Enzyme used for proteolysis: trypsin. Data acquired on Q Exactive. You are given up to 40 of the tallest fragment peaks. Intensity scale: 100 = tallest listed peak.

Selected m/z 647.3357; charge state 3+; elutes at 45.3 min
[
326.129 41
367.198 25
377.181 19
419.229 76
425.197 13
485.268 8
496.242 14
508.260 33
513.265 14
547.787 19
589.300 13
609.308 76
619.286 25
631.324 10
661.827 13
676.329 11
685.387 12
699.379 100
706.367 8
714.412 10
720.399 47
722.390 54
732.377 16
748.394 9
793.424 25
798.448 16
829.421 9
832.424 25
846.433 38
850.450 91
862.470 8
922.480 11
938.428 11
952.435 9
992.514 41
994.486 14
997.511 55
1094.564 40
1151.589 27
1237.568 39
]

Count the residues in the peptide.
The peptide has 18 residues.

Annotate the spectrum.
y4 508.260; y5 609.308; y6 722.390; y7 793.424; y8 850.450; y9 997.511; y10 1094.564; y10++ 547.787; y11 1151.589; b5 513.265; b6 676.329; b8 846.433; y8-H2O 832.424; b5-NH3 496.242; b8-NH3 829.421

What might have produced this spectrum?
IENGVYLGPFGALTFEGR (99%)